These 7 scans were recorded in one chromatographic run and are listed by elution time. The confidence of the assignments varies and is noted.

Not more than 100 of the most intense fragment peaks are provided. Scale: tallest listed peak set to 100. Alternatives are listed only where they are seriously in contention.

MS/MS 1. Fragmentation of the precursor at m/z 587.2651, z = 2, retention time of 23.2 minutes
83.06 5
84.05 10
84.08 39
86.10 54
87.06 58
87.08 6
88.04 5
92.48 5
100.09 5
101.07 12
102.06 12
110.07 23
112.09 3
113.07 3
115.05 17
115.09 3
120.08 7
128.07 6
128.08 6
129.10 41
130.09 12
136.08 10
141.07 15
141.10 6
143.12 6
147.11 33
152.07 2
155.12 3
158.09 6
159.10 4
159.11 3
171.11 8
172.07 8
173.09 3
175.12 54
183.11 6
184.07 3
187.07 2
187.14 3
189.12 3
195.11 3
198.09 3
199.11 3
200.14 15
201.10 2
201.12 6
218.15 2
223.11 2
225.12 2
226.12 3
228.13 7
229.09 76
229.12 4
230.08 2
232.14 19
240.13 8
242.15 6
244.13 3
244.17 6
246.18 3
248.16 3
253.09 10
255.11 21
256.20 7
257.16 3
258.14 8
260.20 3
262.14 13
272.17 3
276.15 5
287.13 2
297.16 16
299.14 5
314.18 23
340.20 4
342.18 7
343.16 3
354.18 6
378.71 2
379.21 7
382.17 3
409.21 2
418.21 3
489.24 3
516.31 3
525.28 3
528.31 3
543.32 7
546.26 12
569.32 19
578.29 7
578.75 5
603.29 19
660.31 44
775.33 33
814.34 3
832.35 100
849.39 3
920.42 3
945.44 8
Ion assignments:
* 175.12 = y1
* 418.21 = y3
* 489.24 = y4
* 546.26 = y5
* 603.29 = y6
* 660.31 = y7
* 775.33 = y8
* 832.35 = y9
* 945.44 = y10
* 115.05 = b2
* 229.09 = b3
* 342.18 = b4
* 158.09 = y1-NH3
* 814.34 = y9-H2O
* 382.17 = b5-NH3
* 87.06 = a2
* 201.10 = a3
* 314.18 = a4
* 578.75 = precursor-NH3 2+
* 143.12 = int IG-CO
* 171.11 = int IG
* 172.07 = int GN
* 200.14 = int NI-CO
* 228.13 = int NI
* 230.08 = int GDG
* 343.16 = int IGDG
* 86.10 = imm(L/I)
* 88.04 = imm(D)
* 112.09 = imm(R-NH3)
Interpretation: GGNIGDGGGAAD[Carbamidomethyl]R, probability 75%; alternatively none of these, probability 25%

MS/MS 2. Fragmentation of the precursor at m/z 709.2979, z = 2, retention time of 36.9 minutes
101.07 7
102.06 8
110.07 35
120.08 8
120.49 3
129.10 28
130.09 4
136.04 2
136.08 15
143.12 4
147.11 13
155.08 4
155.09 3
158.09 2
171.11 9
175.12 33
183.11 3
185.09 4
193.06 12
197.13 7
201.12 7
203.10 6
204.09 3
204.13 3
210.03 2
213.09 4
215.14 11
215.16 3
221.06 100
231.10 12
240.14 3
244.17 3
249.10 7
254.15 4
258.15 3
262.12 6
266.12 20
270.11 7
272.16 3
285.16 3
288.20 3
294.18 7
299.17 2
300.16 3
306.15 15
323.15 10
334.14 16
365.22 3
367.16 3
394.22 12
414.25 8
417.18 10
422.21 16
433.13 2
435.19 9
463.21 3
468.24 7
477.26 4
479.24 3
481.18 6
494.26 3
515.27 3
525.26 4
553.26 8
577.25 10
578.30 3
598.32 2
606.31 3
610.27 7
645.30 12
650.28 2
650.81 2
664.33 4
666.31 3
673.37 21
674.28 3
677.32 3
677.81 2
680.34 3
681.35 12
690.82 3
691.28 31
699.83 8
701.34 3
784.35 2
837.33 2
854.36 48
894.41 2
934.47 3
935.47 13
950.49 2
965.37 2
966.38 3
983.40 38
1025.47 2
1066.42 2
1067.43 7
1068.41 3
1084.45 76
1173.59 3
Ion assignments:
* 175.12 = y1
* 577.25 = y4
* 854.36 = y6
* 983.40 = y7
* 1084.45 = y8
* 221.06 = b2
* 334.14 = b3
* 435.19 = b4
* 158.09 = y1-NH3
* 837.33 = y6-NH3
* 966.38 = y7-NH3
* 1067.43 = y8-NH3
* 417.18 = b4-H2O
* 1066.42 = b9-NH3
* 136.04 = a1
* 193.06 = a2
* 306.15 = a3
* 143.12 = int GI-CO
* 171.11 = int GI
* 197.13 = int IT-H2O
* 203.10 = int TE-CO
* 213.09 = int TE-H2O
* 215.14 = int IT
* 231.10 = int TE
* 254.15 = int GIT-H2O
* 272.16 = int GIT
* 101.07 = imm(Q)
* 102.06 = imm(E)
* 136.08 = imm(Y)
Interpretation: M[Dioxidation]GITEYNNQC[Carbamidomethyl]R, probability 85%; alternatively none of these, probability 15%
Modifications: dioxidation on M1 and carbamidomethylation on C10
Calculated mass: 1416.5762 Da
Matched intensity: 51%
Bond coverage: 6 of 10

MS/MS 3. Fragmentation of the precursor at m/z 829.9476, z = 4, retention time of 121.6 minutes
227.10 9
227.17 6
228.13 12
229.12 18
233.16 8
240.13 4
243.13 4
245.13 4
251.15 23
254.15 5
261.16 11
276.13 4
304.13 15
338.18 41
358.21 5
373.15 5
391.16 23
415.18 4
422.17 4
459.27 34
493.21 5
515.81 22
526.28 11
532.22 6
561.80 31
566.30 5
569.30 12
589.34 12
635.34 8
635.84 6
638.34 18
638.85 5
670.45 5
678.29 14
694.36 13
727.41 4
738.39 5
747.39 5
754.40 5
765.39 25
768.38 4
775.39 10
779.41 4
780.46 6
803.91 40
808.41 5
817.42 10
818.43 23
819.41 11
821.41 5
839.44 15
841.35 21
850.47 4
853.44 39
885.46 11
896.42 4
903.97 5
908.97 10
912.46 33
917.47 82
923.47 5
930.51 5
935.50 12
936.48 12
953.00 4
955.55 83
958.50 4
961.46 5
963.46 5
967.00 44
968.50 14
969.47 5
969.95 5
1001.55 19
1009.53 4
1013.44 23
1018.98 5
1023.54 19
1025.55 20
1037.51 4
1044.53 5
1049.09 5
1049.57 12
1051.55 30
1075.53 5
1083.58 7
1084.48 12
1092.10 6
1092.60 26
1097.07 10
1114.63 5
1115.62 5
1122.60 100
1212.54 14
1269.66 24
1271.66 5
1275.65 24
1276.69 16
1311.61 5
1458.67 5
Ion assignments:
* 338.18 = y2
* 227.10 = y3 2+
* 566.30 = y4
* 694.36 = y5
* 765.39 = y6
* 912.46 = y7
* 1025.55 = y8
* 1122.60 = y9
* 561.80 = y9 2+
* 1269.66 = y10
* 635.34 = y10 2+
* 850.47 = b8
* 775.39 = b15 2+
* 803.91 = b16 2+
* 853.44 = b17 2+
* 569.30 = b17 3+
* 917.47 = b18 2+
* 967.00 = b19 2+
* 1023.54 = b20 2+
* 1097.07 = b21 2+
* 747.39 = y6-H2O
* 908.97 = b18-NH3 2+
* 958.50 = b19-NH3 2+
* 228.13 = int VQ
* 229.12 = int LD
* 233.16 = int LF-CO
* 245.13 = int FP
* 261.16 = int LF
* 358.21 = int LFP
Interpretation: AVLTHSIQSAM[Oxidation]HSIGGVQVLFPLFAQLDYR with an M+2 precursor, probability 98%
Modifications: oxidation on M11
Calculated mass: 3313.7282 Da
Matched intensity: 46%
Bond coverage: 15 of 29

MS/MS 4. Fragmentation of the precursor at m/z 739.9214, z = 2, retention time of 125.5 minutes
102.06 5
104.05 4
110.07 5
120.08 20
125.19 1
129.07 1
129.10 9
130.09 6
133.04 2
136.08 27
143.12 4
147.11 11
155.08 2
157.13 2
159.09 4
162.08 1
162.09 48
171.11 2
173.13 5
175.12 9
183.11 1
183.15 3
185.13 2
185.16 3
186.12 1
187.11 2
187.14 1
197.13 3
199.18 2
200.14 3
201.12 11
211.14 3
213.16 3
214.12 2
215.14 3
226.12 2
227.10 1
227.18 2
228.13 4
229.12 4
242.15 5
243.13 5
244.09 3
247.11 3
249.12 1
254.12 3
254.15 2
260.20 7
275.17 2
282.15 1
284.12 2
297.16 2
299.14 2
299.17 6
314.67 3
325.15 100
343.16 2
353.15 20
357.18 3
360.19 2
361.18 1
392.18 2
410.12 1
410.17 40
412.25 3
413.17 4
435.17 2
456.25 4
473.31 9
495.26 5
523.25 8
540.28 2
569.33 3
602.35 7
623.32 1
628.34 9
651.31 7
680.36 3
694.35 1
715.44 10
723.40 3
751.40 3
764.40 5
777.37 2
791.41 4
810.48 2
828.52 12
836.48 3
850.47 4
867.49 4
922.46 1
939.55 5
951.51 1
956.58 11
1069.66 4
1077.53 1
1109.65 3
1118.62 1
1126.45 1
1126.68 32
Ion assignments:
* 147.11 = y1
* 260.20 = y2
* 473.31 = y4
* 602.35 = y5
* 715.44 = y6
* 828.52 = y7
* 956.58 = y8
* 1069.66 = y9
* 1126.68 = y10
* 353.15 = b2
* 410.17 = b3
* 523.25 = b4
* 651.31 = b5
* 764.40 = b6
* 129.10 = y1-H2O
* 130.09 = y1-NH3
* 939.55 = y8-NH3
* 1109.65 = y10-NH3
* 162.09 = a1
* 325.15 = a2
* 495.26 = a4
* 623.32 = a5
* 143.12 = int GL-CO
* 171.11 = int GL
* 185.16 = int VI-CO
* 186.12 = int NV-CO
* 199.18 = int IL-CO
* 213.16 = int VI
* 214.12 = int NV
* 215.14 = int LE-CO
* 227.18 = int IL
* 242.15 = int LQ
* 243.13 = int LE
* 244.09 = int EN
* 299.17 = int GLQ
* 343.16 = int ENV
* 357.18 = int LEN
* 412.25 = int GLQI
* 456.25 = int LENV
* 102.06 = imm(E)
* 136.08 = imm(Y)
Interpretation: [Delta:H(2)C(2)]-YYGLQILENVIK, probability 90%
Modifications: an acetaldehyde adduct on the N-terminus
Calculated mass: 1477.8181 Da
Matched intensity: 71%
Bond coverage: 9 of 11

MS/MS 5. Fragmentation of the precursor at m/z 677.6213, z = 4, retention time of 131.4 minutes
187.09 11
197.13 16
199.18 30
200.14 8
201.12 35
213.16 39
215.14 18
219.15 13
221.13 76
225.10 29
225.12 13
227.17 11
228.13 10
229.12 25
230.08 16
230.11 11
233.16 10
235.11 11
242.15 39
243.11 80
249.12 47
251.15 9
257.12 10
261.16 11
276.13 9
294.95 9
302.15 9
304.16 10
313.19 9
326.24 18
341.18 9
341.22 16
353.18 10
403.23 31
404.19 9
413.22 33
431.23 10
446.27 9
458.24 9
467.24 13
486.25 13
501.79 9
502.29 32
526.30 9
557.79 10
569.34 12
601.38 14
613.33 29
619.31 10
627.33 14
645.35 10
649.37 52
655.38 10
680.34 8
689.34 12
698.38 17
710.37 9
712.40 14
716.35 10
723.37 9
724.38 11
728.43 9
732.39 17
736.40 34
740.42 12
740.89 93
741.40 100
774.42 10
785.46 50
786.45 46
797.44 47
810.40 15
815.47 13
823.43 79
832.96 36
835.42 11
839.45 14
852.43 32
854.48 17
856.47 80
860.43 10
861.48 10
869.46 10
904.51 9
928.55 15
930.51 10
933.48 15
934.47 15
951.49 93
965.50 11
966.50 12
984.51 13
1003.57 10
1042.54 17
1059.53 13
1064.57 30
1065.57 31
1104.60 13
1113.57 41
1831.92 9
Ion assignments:
* 243.11 = y2
* 413.22 = y4
* 526.30 = y5
* 613.33 = y6
* 741.40 = y7
* 854.48 = y8
* 1104.60 = y10
* 712.40 = y13 2+
* 740.89 = y14 2+
* 797.44 = y15 2+
* 832.96 = y16 2+
* 645.35 = y24 4+
* 569.34 = b5
* 698.38 = b6
* 1042.54 = b9
* 1113.57 = b10
* 225.10 = y2-H2O
* 723.37 = y7-H2O
* 724.38 = y7-NH3
* 732.39 = y14-NH3 2+
* 341.18 = b6-NH3 2+
* 230.11 = int GAT
* 242.15 = int ALG
* 313.19 = int ALGA
Interpretation: KVNNIETGWALGATFHLLQSLGISH with an M+1 precursor, probability 99%
Modifications: none
Calculated mass: 2705.4289 Da
Matched intensity: 32%
Bond coverage: 14 of 24

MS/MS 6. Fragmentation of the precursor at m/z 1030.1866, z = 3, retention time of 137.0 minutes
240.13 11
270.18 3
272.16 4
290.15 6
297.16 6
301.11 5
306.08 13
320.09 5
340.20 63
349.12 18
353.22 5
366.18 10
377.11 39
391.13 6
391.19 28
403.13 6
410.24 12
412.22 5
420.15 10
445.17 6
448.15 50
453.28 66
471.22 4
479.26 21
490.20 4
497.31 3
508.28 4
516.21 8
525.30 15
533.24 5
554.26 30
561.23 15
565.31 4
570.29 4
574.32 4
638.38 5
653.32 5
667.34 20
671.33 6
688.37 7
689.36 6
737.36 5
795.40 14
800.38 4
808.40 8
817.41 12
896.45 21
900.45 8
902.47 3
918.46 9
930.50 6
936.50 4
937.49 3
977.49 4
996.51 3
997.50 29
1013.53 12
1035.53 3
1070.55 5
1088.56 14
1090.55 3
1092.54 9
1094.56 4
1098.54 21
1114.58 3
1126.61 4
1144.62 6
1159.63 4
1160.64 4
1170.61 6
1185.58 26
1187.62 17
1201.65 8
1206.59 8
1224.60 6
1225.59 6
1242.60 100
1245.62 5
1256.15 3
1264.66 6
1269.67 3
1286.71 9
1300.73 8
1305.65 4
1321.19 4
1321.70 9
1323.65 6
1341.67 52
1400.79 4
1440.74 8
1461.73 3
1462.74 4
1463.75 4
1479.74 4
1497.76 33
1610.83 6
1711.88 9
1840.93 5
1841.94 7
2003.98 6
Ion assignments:
* 290.15 = y2
* 391.19 = y3
* 554.26 = y4
* 667.34 = y5
* 795.40 = y6
* 896.45 = y7
* 997.50 = y8
* 1098.54 = y9
* 1185.58 = y10
* 1242.60 = y11
* 1341.67 = y12
* 671.33 = y12 2+
* 1440.74 = y13
* 1497.76 = y14
* 1610.83 = y15
* 1711.88 = y16
* 1840.93 = y17
* 2003.98 = y18
* 1321.19 = y24 2+
* 306.08 = b3
* 377.11 = b4
* 448.15 = b5
* 561.23 = b6
* 1224.60 = y11-H2O
* 1323.65 = y12-H2O
* 1479.74 = y14-H2O
* 1256.15 = y23-NH3 2+
* 349.12 = a4
* 420.15 = a5
* 533.24 = a6
* 240.13 = int PAA
* 270.18 = int LGV
* 272.16 = int TLG
* 320.09 = int C[Trioxidation]PA
* 353.22 = int PAAL
* 391.13 = int C[Trioxidation]PAA
* 412.22 = int PLSN
* 525.30 = int PLSNL
* 688.37 = int PLSNLY
* 1225.59 = y11-H2O 13C
* 1321.70 = y24 2+ 13C
* 1841.94 = y17 13C
Interpretation: GC[Trioxidation]PAALPLSNLYETLGVVGSTTTQLYTDR, probability 85%; alternatively none of these, probability 15%
Modifications: trioxidation on C2
Calculated mass: 3087.5070 Da
Matched intensity: 59%
Bond coverage: 21 of 28

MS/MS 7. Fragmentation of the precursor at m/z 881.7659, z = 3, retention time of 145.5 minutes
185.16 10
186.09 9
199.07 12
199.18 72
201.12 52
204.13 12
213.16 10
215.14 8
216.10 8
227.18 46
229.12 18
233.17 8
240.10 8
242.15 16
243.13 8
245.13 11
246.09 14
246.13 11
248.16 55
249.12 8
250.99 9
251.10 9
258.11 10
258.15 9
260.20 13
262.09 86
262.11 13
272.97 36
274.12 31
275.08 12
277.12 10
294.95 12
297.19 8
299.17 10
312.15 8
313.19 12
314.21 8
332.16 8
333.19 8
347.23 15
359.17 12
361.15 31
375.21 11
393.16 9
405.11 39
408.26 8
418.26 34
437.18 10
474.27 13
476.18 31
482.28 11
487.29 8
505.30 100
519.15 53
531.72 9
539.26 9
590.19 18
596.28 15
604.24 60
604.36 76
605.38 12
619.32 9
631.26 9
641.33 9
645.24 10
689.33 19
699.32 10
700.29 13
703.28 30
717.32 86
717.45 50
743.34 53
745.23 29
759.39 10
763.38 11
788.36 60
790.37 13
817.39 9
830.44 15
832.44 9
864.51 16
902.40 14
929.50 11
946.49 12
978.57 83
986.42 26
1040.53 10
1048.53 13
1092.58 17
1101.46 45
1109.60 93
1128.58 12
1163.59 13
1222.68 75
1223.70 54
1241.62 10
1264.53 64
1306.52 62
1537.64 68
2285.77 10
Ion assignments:
* 248.16 = y2
* 347.23 = y3
* 418.26 = y4
* 505.30 = y5
* 604.36 = y6
* 717.45 = y7
* 864.51 = y8
* 978.57 = y9
* 1109.60 = y10
* 1222.68 = y11
* 262.09 = b2
* 361.15 = b3
* 476.18 = b4
* 604.24 = b5
* 717.32 = b6
* 788.36 = b7
* 902.40 = b8
* 1306.52 = b11
* 201.12 = y4-NH3 2+
* 487.29 = y5-H2O
* 1092.58 = y10-NH3
* 699.32 = b6-H2O
* 700.29 = b6-NH3
* 689.33 = a6
* 185.16 = int LV-CO
* 186.09 = int AN
* 199.18 = int IL-CO
* 213.16 = int LV
* 227.18 = int IL
* 229.12 = int DI
* 242.15 = int QL
* 245.13 = int LM
* 246.09 = int MN
* 258.15 = int VSA
* 275.08 = int NC[Carbamidomethyl]
* 299.17 = int LAN
* 313.19 = int QLA
* 375.21 = int NFL
* 405.11 = int C[Carbamidomethyl]ED
* 474.27 = int NFLV
* 519.15 = int NC[Carbamidomethyl]ED
Interpretation: NM[Oxidation]VDQLANC[Carbamidomethyl]EDILMNFLVSAVTK with an M+2 precursor, probability 99%
Modifications: oxidation on M2 and carbamidomethylation on C9
Calculated mass: 2640.2597 Da
Matched intensity: 61%
Bond coverage: 18 of 22

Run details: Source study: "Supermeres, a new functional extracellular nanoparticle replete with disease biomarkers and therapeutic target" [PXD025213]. Biological source: Homo sapiens. Protease for the digest: trypsin. Tandem mass spectra were obtained on Q Exactive Plus by means of HCD fragmentation.